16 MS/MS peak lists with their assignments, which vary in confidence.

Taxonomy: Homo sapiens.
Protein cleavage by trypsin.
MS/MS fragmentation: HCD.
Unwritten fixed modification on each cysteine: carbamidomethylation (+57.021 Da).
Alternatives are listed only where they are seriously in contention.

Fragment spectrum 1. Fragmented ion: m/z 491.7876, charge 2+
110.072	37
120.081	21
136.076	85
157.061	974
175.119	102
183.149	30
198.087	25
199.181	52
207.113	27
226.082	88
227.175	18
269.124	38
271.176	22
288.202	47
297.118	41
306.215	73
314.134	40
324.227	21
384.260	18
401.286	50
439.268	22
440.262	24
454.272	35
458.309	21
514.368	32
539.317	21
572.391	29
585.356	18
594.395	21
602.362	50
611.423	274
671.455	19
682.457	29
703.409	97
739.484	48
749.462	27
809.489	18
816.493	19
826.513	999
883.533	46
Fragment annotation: 175.119: y1, 288.202: y2, 401.286: y3, 514.368: y4, 611.423: y5, 306.215: y5++, 682.457: y6, 739.484: y7, 826.513: y8, 883.533: y9, 157.061: b2, 271.176: y2-NH3, 384.260: y3-NH3, 594.395: y5-NH3, 809.489: y8-NH3, 226.082: b3-H2O, 199.181: int IL-CO, 227.175: int IL, 324.227: int PIL
Shortlist:
1. [+42.0106]-GGSGAPILLR | 0.99
Mods: acetylation on the N-terminus
Elemental formula: C43H75N13O13
Organism: Homo sapiens
Order not fixed by the main ion series: none

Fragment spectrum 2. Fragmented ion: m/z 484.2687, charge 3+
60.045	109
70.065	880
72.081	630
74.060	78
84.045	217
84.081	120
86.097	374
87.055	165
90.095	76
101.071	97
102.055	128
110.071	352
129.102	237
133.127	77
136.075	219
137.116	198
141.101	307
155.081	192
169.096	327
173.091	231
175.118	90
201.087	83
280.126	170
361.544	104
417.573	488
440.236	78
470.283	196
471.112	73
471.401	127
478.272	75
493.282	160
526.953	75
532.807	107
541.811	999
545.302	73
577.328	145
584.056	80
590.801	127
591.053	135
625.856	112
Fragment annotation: 74.060: y1++, 493.282: y8++, 541.811: y9++, 577.328: y10++, 625.856: y11++, 417.573: y11+++, 201.087: b2, 129.102: y1-H2O, 280.126: b3-H2O, 102.055: a1, 173.091: a2, 141.101: int AP-CO, 169.096: int AP, 70.065: immonium P, 84.045: immonium E-H2O, 84.081: immonium K-NH3, 86.097: immonium L/I, 87.055: immonium N, 101.071: immonium Q
Shortlist:
1. EAPAPRGNLQRNK | 0.90
Mods: none
Elemental formula: C60H103N23O19
Organism: Homo sapiens
Order not fixed by the main ion series: E1-A2, R6-N12

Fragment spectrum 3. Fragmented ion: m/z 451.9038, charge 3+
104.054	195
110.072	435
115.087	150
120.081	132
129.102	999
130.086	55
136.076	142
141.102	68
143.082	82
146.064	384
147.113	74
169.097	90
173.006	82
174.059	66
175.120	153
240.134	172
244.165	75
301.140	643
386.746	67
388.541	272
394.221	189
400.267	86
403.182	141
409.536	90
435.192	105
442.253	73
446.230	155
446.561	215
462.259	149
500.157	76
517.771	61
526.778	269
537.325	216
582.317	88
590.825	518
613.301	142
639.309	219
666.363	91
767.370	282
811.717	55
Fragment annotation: 147.113: y1, 244.165: y2, 400.267: y3, 537.325: y4, 666.363: y5, 462.259: y7++, 526.778: y8++, 590.825: y9++, 394.221: y9+++, 174.059: b1, 129.102: y1-H2O, 130.086: y1-NH3, 517.771: y8-H2O++, 582.317: y9-NH3++, 146.064: a1, 446.230: p-NH3+++, 104.054: immonium M, 110.072: immonium H, 446.561: p-NH3+++ M+1
Shortlist:
1. [+42.0106]-MKEEKEHRPK | 0.99
Mods: acetylation on the N-terminus
Elemental formula: C57H96N18O18S
Organism: Homo sapiens
Order not fixed by the main ion series: E4-K5

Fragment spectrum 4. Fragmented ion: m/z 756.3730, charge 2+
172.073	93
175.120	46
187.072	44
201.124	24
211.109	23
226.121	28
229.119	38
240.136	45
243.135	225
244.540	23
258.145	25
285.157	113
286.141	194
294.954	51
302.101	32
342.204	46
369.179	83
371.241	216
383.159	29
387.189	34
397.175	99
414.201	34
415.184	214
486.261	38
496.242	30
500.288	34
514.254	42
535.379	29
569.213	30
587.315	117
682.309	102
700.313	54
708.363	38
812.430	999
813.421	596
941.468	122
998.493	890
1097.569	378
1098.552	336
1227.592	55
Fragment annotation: 175.120: y1, 371.241: y3, 500.288: y4, 587.315: y5, 812.430: y7, 941.468: y8, 998.493: y9, 1097.569: y10, 286.141: b3, 415.184: b4, 514.254: b5, 700.313: b7, 397.175: b4-H2O, 496.242: b5-H2O, 682.309: b7-H2O, 258.145: a3, 387.189: a4, 486.261: a5, 187.072: int GE, 201.124: int N[+0.9840]L-CO, 226.121: int PQ, 229.119: int N[+0.9840]L, 243.135: int LE, 342.204: int LEV
Shortlist:
1. GN[+0.9840]LEVGEPQSEPVR | 0.99
Mods: deamidation on N2
Elemental formula: C63H102N18O25
Organism: Homo sapiens
Order not fixed by the main ion series: G1-L3, P8-Q9, P12-V13

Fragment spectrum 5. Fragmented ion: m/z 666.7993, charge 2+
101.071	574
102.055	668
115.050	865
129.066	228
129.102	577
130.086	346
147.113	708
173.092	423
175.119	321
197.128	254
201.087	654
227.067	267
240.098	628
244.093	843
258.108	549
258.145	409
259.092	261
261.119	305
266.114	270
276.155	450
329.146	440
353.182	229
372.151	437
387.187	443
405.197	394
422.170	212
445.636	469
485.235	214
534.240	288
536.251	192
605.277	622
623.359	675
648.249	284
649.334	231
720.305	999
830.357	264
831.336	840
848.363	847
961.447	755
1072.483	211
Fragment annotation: 147.113: y1, 276.155: y2, 405.197: y3, 534.240: y4, 605.277: y5, 720.305: y6, 848.363: y7, 961.447: y8, 115.050: b1, 244.093: b2, 372.151: b3, 485.235: b4, 129.102: y1-H2O, 130.086: y1-NH3, 258.145: y2-H2O, 387.187: y3-H2O, 830.357: y7-H2O, 831.336: y7-NH3, 1072.483: y9-NH3, 536.251: y9-H2O++, 173.092: int AE-CO, 201.087: int AE, 240.098: int EQ-H2O, 258.108: int EQ, 259.092: int EE, 101.071: immonium Q, 102.055: immonium E
Shortlist:
1. [+43.0058]-AEQLQDAEEEK | 0.99
Mods: carbamylation on the N-terminus
Elemental formula: C53H85N15O25
Organism: Homo sapiens
Order not fixed by the main ion series: none

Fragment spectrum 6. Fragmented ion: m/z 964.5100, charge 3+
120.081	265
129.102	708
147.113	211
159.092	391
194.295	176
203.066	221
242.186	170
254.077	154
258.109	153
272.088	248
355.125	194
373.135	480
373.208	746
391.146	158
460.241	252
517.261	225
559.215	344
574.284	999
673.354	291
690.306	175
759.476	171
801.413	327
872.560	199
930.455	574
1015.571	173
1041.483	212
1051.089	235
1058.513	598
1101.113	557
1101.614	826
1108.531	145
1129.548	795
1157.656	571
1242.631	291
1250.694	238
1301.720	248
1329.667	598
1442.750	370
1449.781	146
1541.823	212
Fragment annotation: 147.113: y1, 373.208: y3, 460.241: y4, 517.261: y5, 574.284: y6, 673.354: y7, 801.413: y8, 930.455: y9, 1058.513: y10, 1129.548: y11, 1242.631: y12, 1329.667: y13, 1442.750: y14, 1541.823: y15, 1101.113: y21++, 1157.656: y22++, 1250.694: y23++, 203.066: b2, 391.146: b4, 690.306: b6, 1108.531: b10, 129.102: y1-H2O, 1041.483: y10-NH3, 272.088: b3-H2O, 373.135: b4-H2O, 559.215: b5-H2O, 242.186: int LK, 258.109: int QE, 120.081: immonium F, 159.092: immonium W, 1101.614: y21++ M+1
Shortlist:
1. DSSTWLTAFVLKVLSLAQEQVGGSPEK picked at isotope +1 | 0.90
Mods: none
Elemental formula: C130H208N32O42
Organism: Homo sapiens
Order not fixed by the main ion series: D1-S2, S3-T4, T7-V10, L11-K12, P25-E26

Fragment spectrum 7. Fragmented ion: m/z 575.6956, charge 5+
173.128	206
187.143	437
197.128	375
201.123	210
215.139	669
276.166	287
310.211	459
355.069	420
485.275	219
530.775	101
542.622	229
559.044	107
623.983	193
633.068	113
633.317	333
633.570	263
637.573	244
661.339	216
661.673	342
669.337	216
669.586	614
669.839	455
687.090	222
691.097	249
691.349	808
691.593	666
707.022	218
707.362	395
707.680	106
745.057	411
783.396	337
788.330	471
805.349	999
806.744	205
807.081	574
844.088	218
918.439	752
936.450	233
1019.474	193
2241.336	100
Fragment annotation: 276.166: y2, 661.339: y17+++, 707.022: y18+++, 806.744: y21+++, 201.123: b2, 173.128: a2, 661.673: y17+++ M+1, 707.362: y18+++ M+1, 807.081: y21+++ M+1
Shortlist:
1. LSGAQADLHIEDGDSIRFGRFALETR | 0.60

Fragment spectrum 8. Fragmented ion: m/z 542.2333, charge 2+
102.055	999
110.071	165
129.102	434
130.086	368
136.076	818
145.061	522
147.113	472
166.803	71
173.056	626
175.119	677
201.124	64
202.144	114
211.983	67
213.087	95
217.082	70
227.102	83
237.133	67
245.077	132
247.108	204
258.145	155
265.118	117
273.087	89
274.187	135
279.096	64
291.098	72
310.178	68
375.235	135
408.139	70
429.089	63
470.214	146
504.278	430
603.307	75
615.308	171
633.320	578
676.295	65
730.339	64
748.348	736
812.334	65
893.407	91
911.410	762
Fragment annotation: 175.119: y1, 274.187: y2, 375.235: y3, 504.278: y4, 633.320: y5, 748.348: y6, 911.410: y7, 173.056: b1, 615.308: y5-H2O, 730.339: y6-H2O, 893.407: y7-H2O, 145.061: a1, 201.124: int TV, 217.082: int DE-CO, 245.077: int DE, 279.096: int YD, 408.139: int YDE, 102.055: immonium E, 136.076: immonium Y
Shortlist:
1. [+43.0058]-EYDEETVR | 0.99
Mods: carbamylation on the N-terminus
Elemental formula: C44H66N12O20
Organism: Homo sapiens
Order not fixed by the main ion series: none

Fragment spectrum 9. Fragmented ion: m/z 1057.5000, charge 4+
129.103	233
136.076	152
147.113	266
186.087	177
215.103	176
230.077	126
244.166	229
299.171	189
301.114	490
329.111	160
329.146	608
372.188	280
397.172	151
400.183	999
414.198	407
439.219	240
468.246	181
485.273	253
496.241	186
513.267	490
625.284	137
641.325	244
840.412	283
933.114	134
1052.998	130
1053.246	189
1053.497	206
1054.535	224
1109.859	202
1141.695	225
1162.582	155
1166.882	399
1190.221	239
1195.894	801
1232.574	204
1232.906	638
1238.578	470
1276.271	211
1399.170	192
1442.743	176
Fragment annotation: 147.113: y1, 439.219: y3, 625.284: y5, 840.412: y7, 1054.535: y9, 1442.743: y13, 1162.582: y21++, 1399.170: y25++, 933.114: y25+++, 1109.859: y30+++, 1166.882: y32+++, 1195.894: y33+++, 1238.578: y34+++, 1276.271: y35+++, 215.103: b2, 329.146: b3, 400.183: b4, 513.267: b5, 641.325: b6, 129.103: y1-H2O, 468.246: y8-H2O++, 496.241: b5-NH3, 372.188: a4, 485.273: a5, 1052.998: p-NH3++++, 186.087: int NA, 230.077: int DN, 299.171: int NAL, 301.114: int DNA, 414.198: int DNAL, 136.076: immonium Y, 1053.246: p-NH3++++ M+1, 1053.497: p-NH3++++ M+2
Shortlist:
1. VDNALQSGNSQESVTEQDSKDSTYSLSSTLTLSKADYEK picked at isotope +1 | 0.80

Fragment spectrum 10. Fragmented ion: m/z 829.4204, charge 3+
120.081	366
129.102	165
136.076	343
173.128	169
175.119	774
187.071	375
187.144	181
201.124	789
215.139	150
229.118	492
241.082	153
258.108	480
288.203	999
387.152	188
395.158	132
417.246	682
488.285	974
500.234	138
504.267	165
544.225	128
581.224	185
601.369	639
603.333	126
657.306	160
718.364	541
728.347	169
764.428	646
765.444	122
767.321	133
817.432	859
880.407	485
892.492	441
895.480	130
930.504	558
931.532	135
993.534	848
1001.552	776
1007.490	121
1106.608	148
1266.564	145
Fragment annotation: 175.119: y1, 288.203: y2, 417.246: y3, 488.285: y4, 601.369: y5, 764.428: y6, 892.492: y7, 993.534: y8, 1106.608: y9, 895.480: y15++, 767.321: b8, 880.407: b9, 1266.564: b12, 395.158: b4-H2O, 581.224: b6-H2O, 187.071: int GE, 187.144: int IT-CO, 215.139: int IT, 258.108: int QE, 387.152: int QEE, 500.234: int IQEE, 136.076: immonium Y
Shortlist:
1. EPGEADPAIQEELITQYLAELR picked at isotope +1 | 0.90
Mods: none
Elemental formula: C109H173N27O39
Organism: Homo sapiens
Order not fixed by the main ion series: E1-P7, Q10-E12

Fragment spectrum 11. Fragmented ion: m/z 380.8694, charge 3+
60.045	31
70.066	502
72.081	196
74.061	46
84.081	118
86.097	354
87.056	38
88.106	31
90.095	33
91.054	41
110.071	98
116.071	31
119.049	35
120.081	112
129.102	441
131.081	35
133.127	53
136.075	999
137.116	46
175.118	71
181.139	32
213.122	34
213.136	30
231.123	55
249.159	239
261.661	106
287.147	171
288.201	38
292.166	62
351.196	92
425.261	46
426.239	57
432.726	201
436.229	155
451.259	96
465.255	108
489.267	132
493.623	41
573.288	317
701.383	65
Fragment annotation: 175.118: y1, 436.229: y3, 573.288: y4, 287.147: y4++, 701.383: y5, 351.196: y5++, 432.726: y6++, 489.267: y7++, 249.159: a2, 292.166: int YK, 84.081: immonium K-NH3, 86.097: immonium L/I, 87.056: immonium N, 110.071: immonium H, 120.081: immonium F, 136.075: immonium Y
Shortlist:
1. YLYKHFNR | 0.99
Mods: none
Elemental formula: C55H77N15O12
Organism: Homo sapiens
Order not fixed by the main ion series: F6-N7

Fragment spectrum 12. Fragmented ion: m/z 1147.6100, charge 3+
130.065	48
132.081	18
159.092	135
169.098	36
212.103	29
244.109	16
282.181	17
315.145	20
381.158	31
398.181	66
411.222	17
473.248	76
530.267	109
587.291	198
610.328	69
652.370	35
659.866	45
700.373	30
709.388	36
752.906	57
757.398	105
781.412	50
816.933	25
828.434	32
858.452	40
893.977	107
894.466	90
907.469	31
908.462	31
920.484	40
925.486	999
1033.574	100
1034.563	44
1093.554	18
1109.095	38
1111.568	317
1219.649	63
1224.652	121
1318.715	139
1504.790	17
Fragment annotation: 473.248: y5, 530.267: y6, 587.291: y7, 700.373: y8, 757.398: y9, 828.434: y10, 925.486: y11, 1111.568: y12, 1224.652: y13, 282.181: b3, 652.370: b6, 709.388: b7, 920.484: b10, 1033.574: b11, 1219.649: b12, 1318.715: b13, 1504.790: b14, 907.469: y11-H2O, 908.462: y11-NH3, 1093.554: y12-H2O, 169.098: int PA, 212.103: int GPG, 244.109: int WG, 315.145: int WGA, 411.222: int PALE, 159.092: immonium W
Shortlist:
1. LPALEQGPGGLWVWGATAVAQ[+0.9840]LLWPAGLGGPGGSR | 0.55
2. LPALEQGPGGLWVWGATAVAQLLWPAGLGGPGGSR picked at isotope +1 | 0.40
A deamidated peptide is hard to tell from a heavier isotope of the unmodified one.
Organism: Homo sapiens

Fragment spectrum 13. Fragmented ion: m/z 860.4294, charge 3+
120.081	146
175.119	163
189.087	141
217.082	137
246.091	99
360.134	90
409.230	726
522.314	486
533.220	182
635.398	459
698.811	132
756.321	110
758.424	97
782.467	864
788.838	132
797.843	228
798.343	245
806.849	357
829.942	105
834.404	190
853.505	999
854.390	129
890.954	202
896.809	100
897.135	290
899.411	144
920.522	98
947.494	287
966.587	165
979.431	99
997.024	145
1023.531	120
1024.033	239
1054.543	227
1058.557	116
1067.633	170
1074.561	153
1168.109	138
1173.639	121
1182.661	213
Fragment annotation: 175.119: y1, 409.230: y3, 522.314: y4, 635.398: y5, 782.467: y6, 853.505: y7, 966.587: y8, 1067.633: y9, 1182.661: y10, 1023.531: y17++, 217.082: b2, 533.220: b5, 698.811: b12++, 756.321: b13++, 806.849: b14++, 797.843: b14-H2O++, 854.390: b15-H2O++, 189.087: a2, 120.081: immonium F, 798.343: b14-H2O++ M+1, 1024.033: y17++ M+1
Shortlist:
1. DTSQTPLHCENLDTLAFILPHR picked at isotope +1 | 0.90
Mods: only the fixed ones
Elemental formula: C112H176N32O36S
Organism: Homo sapiens
Order not fixed by the main ion series: D1-T2, S3-T5, P6-L12, P20-H21

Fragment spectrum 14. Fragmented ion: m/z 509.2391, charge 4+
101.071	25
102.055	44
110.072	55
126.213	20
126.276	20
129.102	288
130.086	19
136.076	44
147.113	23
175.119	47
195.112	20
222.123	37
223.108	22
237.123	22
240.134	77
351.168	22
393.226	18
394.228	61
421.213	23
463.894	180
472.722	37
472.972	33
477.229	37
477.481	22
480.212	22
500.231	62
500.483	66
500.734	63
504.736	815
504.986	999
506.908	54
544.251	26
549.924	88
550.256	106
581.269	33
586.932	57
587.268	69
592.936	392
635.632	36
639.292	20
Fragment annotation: 175.119: y1, 463.894: y10+++, 506.908: y11+++, 549.924: y12+++, 592.936: y13+++, 635.632: y14+++, 544.251: y8-NH3++, 240.134: b2-H2O, 102.055: a1, 504.736: p-H2O++++, 504.986: p-NH3++++, 101.071: immonium Q, 550.256: y12+++ M+1
Shortlist:
1. EKEEEERQREEMQQR | 0.90
Mods: none
Elemental formula: C79H132N28O33S
Organism: Homo sapiens
Order not fixed by the main ion series: E6-Q14

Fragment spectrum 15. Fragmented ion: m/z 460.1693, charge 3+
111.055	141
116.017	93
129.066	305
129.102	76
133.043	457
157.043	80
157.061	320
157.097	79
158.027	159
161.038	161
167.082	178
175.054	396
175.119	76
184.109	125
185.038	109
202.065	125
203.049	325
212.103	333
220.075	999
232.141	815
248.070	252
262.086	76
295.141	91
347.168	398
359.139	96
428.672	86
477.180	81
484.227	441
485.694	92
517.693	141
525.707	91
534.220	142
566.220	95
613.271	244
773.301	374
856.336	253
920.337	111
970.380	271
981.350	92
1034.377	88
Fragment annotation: 175.119: y1, 232.141: y2, 347.168: y3, 484.227: y4, 613.271: y5, 773.301: y6, 920.337: y7, 1034.377: y8, 517.693: y8++, 566.220: y9++, 248.070: b2, 856.336: y7-CH4SO, 970.380: y8-CH4SO, 485.694: y8-CH4SO++, 534.220: y9-CH4SO++, 133.043: a1, 220.075: a2, 184.109: int PN-CO, 212.103: int PN, 262.086: int NM[+15.9949], 359.139: int PNM[+15.9949]
Shortlist:
1. CSPNM[+15.9949]CEHDGR | 0.99
Mods: oxidation on M5
Elemental formula: C50H79N19O21S3
Organism: Homo sapiens
Order not fixed by the main ion series: C1-S2

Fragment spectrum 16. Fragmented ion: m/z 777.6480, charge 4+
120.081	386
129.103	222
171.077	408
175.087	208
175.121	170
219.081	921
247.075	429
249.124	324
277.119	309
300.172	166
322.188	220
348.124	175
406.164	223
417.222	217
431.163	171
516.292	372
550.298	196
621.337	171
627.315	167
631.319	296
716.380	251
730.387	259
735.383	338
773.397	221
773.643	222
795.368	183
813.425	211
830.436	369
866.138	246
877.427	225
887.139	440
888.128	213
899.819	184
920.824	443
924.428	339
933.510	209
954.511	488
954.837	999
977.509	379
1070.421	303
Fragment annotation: 175.121: y1, 417.222: y4, 516.292: y5, 631.319: y6, 730.387: y7, 877.427: y8, 627.315: y11++, 716.380: y18+++, 830.436: y21+++, 887.139: y23+++, 920.824: y24+++, 954.511: y25+++, 247.075: b2, 348.124: b3, 813.425: y8-CH4SO, 431.163: b4-H2O, 219.081: a2, 773.397: p-NH3++++, 249.124: int FT, 120.081: immonium F, 773.643: p-NH3++++ M+1, 954.837: y25+++ M+1
Shortlist:
1. DMTTGIVENKFTFKELTFKM[+15.9949]VDVGGQR | 0.90
Mods: oxidation on M20
Elemental formula: C137H219N35O43S2
Organism: Homo sapiens
Order not fixed by the main ion series: D1-M2, G5-I6, V7-N9, K10-L16, T17-K19, G24-Q26